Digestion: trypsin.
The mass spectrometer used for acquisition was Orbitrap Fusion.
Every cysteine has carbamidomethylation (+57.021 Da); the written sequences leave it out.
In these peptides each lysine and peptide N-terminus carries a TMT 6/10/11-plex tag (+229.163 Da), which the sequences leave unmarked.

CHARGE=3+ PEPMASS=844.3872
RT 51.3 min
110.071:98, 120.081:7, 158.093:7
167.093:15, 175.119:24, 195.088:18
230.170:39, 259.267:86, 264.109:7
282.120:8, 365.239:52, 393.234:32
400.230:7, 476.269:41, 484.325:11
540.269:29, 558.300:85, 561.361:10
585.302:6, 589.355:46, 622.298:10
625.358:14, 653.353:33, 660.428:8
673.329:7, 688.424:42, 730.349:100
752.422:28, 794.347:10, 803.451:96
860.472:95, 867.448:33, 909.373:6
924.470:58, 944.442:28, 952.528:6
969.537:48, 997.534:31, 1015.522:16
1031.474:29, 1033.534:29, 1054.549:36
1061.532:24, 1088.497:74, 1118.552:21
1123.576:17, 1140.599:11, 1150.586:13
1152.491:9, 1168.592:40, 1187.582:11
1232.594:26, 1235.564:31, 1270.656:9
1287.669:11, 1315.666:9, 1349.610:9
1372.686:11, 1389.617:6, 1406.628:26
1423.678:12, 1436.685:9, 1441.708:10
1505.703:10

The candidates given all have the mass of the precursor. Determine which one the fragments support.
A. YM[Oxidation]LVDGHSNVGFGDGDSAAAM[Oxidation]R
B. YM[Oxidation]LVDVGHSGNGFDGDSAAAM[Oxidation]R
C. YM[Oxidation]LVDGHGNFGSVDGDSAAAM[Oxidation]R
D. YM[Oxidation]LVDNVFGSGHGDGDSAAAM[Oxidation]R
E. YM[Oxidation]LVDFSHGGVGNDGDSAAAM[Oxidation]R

Answer: C

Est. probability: 99%
Peak identities:
- 175.12: y1 +R
- 622.30: y6
- 794.35: y8 +GD
- 909.37: y9 +D
- 1152.49: y12 +GSV
- 393.23: b1 +Y
- 540.27: b2 +M[Oxidation]
- 653.35: b3 +L
- 752.42: b4 +V
- 867.45: b5 +D
- 924.47: b6 +G
- 1061.53: b7 +H
- 1118.55: b8 +G
- 1232.59: b9 +N
- 1436.69: b11 +FG
- 158.09: y1-NH3
- 400.23: y4-CH4SO
- 558.30: y6-CH4SO
- 673.33: y7-CH4SO
- 730.35: y8-CH4SO
- 944.44: y10-CH4SO
- 1031.47: y11-CH4SO
- 1088.50: y12-CH4SO
- 1235.56: y13-CH4SO
- 1349.61: y14-CH4SO
- 1406.63: y15-CH4SO
- 476.27: b2-CH4SO
- 589.36: b3-CH4SO
- 688.42: b4-CH4SO
- 803.45: b5-CH4SO
- 860.47: b6-CH4SO
- 997.53: b7-CH4SO
- 1054.55: b8-CH4SO
- 1168.59: b9-CH4SO
- 1315.67: b10-CH4SO
- 1372.69: b11-CH4SO
- 1505.70: b12-H2O
- 365.24: a1
- 625.36: a3
- 1033.53: a7
- 110.07: imm(H)
- 120.08: imm(F)
- 230.17: whole tag